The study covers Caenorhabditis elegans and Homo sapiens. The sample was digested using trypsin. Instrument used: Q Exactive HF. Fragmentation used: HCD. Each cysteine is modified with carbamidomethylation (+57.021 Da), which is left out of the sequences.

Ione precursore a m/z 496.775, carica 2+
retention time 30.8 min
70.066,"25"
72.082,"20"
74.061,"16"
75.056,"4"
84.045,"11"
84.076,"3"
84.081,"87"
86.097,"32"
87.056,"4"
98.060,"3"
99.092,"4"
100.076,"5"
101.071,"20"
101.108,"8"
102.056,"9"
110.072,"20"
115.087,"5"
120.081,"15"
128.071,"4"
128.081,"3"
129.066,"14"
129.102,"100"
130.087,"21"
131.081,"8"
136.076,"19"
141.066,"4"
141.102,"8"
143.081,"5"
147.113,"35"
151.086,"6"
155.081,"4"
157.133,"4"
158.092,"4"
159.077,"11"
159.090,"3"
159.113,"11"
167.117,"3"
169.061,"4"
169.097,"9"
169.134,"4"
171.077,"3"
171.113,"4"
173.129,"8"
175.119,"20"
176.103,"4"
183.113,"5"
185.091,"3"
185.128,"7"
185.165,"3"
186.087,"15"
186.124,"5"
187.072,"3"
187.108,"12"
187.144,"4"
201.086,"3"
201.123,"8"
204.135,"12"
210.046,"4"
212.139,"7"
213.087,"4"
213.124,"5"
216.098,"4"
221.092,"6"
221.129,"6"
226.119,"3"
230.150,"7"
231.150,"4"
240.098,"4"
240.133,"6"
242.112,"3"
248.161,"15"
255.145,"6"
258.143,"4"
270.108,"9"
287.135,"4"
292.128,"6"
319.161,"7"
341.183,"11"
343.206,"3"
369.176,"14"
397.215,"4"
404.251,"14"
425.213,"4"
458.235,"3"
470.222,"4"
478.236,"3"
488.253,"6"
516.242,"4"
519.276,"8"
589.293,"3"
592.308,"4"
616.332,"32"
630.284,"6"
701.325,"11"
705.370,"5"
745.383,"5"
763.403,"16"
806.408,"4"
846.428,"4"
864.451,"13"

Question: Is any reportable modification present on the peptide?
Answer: No, none.

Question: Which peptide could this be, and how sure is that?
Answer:
#1 KTFPDGVTK	99%

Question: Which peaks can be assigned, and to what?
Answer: 147.113 is y1+; 248.161 is y2+; 404.251 is y4+; 519.276 is y5+; 616.332 is y6+; 763.403 is y7+; 864.451 is y8+; 230.150 is b2+; 589.293 is b5+; 745.383 is b7+; 846.428 is b8+; 129.102 is y1-H2O+; 130.087 is y1-NH3+; 212.139 is b2-H2O+; 213.124 is b2-NH3+; 101.108 is a1+; 488.253 is prec-NH3++; 240.133 is internal GVT-H2O; 258.143 is internal GVT; 270.108 is internal PDG; 369.176 is internal PDGV; 470.222 is internal PDGVT; 70.066 is immonium P; 72.082 is immonium V; 74.061 is immonium T; 84.081 is immonium K-NH3; 120.081 is immonium F

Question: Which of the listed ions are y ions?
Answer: y1, y2, y4, y5, y6, y7 and y8.